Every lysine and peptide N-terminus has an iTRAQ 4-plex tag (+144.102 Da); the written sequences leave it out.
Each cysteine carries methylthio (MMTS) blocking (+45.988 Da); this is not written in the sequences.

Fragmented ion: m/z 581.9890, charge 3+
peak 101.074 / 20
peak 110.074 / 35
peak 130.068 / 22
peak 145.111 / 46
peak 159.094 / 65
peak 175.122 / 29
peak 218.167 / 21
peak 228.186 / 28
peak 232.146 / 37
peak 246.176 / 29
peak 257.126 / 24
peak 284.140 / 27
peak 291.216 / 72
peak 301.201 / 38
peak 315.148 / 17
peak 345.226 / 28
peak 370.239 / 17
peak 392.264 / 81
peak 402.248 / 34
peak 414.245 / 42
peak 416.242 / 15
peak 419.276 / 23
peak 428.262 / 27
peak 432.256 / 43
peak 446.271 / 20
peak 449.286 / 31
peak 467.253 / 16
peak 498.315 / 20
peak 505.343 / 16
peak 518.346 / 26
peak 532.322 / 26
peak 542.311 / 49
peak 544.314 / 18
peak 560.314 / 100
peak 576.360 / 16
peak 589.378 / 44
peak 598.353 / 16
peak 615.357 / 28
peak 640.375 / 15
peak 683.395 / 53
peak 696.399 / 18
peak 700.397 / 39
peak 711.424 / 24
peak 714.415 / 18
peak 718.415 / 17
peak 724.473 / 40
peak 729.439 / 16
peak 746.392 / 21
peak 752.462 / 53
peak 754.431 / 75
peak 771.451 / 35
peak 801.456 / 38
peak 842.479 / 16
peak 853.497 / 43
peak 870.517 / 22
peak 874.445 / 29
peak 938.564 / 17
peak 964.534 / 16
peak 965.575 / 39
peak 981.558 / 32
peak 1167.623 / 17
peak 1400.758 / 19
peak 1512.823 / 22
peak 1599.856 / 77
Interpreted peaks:
175.122 y(1) +R
771.451 y(7)
870.517 y(8) +V
467.253 y(12)(3+)
1512.823 y(13) +L
232.146 b(1) +S
345.226 b(2) +L
432.256 b(3) +S
560.314 b(4) +Q
746.392 b(5) +W
874.445 b(6) +Q
498.315 y(4)-NH3
683.395 y(6)-NH3
754.431 y(7)-NH3
853.497 y(8)-NH3
981.558 y(9)-NH3
1167.623 y(10)-NH3
414.245 b(3)-H2O
542.311 b(4)-H2O
532.322 a(4)
159.094 imm. W
Sequence: SLSQWQVAGQAIRR
Confidence: 99%
Modified residues: only the fixed ones
Chemical formula: C73[13C]3H126N25[15N]O21
Calculated monoisotopic mass: 1742.9662 Da
Error: -12.0 ppm
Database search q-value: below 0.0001
Source protein: Putative pterin-4-alpha-carbinolamine dehydratase (DN052_00165, A0A2W1KQI2)
Protein's organism: Acidithiobacillus ferrooxidans
Precursor neutral mass: 1742.945 Da

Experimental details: Sample: Acidithiobacillus ferrooxidans ATCC 53993. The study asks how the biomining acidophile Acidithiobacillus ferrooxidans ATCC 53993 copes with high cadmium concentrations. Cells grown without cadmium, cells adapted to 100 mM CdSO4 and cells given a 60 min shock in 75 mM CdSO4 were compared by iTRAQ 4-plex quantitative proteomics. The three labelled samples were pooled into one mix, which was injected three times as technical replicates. Sample conditions: strain: ATCC 53993; material: cells; itraq mix: control (114), adapted to 100 mM CdSO4 (115), 60 min shock in 75 mM CdSO4 (116). Cleaved with trypsin. Spectra from TripleTOF 5600.